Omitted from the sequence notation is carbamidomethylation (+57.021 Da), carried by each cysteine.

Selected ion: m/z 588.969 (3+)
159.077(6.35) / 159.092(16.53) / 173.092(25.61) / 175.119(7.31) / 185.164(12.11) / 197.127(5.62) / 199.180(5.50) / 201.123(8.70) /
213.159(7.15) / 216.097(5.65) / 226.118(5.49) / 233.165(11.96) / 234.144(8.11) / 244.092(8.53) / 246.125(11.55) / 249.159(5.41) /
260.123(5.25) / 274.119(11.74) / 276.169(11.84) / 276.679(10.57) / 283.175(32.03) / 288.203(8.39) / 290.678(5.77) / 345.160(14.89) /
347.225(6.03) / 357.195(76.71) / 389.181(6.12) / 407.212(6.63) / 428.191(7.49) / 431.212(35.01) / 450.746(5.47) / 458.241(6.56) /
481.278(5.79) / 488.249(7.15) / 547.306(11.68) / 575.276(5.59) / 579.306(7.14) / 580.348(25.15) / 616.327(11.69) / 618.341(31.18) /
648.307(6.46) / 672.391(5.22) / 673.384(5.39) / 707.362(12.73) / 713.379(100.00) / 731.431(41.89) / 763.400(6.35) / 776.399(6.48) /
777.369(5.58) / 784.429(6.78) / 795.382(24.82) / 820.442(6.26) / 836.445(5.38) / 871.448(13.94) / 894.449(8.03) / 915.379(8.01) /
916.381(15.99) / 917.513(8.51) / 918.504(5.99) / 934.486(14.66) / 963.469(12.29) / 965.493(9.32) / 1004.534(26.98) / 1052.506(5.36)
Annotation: {"y4": 431.212, "y6 +GK": 616.327, "y7 +P": 713.379, "y7^2": 357.195, "y9 +SA": 871.448, "b2 +FK": 276.169, "b3 +M": 407.212, "b7": 795.382, "b8 +V": 894.449, "b7-18": 777.369, "b9-18": 963.469, "b14-18^2": 707.362, "internal-APG": 226.118, "internal-PGK": 283.175, "internal-PSFG": 389.181, "internal-PGKPT": 481.278, "internal-PSFGV": 488.249, "internal-PSFGVS": 575.276}
Interpretation: FKMPSFGVSAPGKPTVD
Match confidence: 0.99
Modified residues: none | Chemical formula: C81H125N19O23S | Matched intensity: 44% | Bond coverage: 7 of 16 | From protein: Protein AHNAK2 isoform X2 (Ahnak2, A0A9J7FZR3) | Taxon: Cricetulus griseus

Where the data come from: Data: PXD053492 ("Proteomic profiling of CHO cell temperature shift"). The sample was taken from Cricetulus griseus. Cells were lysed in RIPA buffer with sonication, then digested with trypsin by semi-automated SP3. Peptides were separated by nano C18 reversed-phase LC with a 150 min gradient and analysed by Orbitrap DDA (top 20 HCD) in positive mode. Recorded for this sample: strain: CHO-K1 (monoclonal antibody producing); material: cells; medium: SFM-II; treatment: temperature shift to 31 °C. Proteolytic enzyme: trypsin. The instrument in this experiment was Orbitrap Eclipse; ions were fragmented by HCD.